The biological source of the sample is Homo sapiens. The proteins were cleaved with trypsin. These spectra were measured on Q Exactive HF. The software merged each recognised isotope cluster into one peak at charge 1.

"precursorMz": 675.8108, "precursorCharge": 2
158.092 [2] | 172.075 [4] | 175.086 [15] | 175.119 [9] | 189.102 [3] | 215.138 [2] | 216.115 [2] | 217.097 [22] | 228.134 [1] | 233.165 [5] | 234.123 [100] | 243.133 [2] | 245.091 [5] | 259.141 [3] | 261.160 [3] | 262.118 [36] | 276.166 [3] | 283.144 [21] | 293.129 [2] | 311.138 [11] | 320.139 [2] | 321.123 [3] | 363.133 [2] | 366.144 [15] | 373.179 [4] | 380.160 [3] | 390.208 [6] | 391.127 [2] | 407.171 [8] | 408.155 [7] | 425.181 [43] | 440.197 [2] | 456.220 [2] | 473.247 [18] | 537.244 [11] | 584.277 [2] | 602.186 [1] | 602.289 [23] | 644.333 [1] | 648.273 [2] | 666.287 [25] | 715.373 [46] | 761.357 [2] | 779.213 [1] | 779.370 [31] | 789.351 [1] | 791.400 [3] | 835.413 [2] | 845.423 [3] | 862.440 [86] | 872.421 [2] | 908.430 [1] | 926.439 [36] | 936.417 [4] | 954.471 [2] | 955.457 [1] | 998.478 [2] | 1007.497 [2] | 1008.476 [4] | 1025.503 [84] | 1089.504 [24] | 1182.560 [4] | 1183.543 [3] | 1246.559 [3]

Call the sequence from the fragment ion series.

The neutral mass is 1349.607 Da for the 2+ precursor at m/z 675.8108.

y ladder from the C-terminus, baseline water + proton = 19.018:
y1 175.119: +156.101 = R
y2 276.166: +101.047 = T
y3 390.208: +114.042 = N
y4 537.244: +147.036 = M(+15.99)
y5 666.287: +129.043 = E
y6 779.370: +113.083 = L/I
y7 926.439: +147.069 = F
y8 1089.504: +163.065 = Y
Intact peptide (MH+) less the final y ion: 261.11 = possibly F + N

From the N-terminus, the b series, with one proton (1.007) as its origin:
b2 262.118: +261.111 = possibly F + N
b3 425.181: +163.063 = Y

So far the sequence reads [261.111]YFLEM(+15.99)NTR, with masses in place of the unread parts. Leu and Ile weigh the same, so both are written L.

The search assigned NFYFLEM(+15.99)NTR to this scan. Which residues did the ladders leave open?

NF weighs 261.111, for the gap of 261.111.
The whole peptide comes to 1349.607 Da, against 1349.607 measured.

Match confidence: very strong
Assigned peaks:
  158.092 y1-NH3
  175.119 y1
  215.138 int(LE-CO)
  233.165 int(FL-CO)
  234.123 a2
  243.133 int(LE)
  245.091 b2-NH3
  259.141 y2-NH3
  261.160 int(FL)
  262.118 b2
  276.166 y2
  283.144 int(FY-CO)
  311.138 int(FY)
  363.133 int(M(+15.99)NT)
  373.179 y3-NH3
  390.208 y3
  391.127 int(EM(+15.99)N)
  407.171 b3-H2O
  408.155 b3-NH3
  425.181 b3
  473.247 y4-CH4SO
  537.244 y4
  602.289 y5-CH4SO
  648.273 y5-H2O
  666.287 y5
  715.373 y6-CH4SO
  761.357 y6-H2O
  779.370 y6
  862.440 y7-CH4SO
  908.430 y7-H2O
  926.439 y7
  1025.503 y8-CH4SO
  1089.504 y8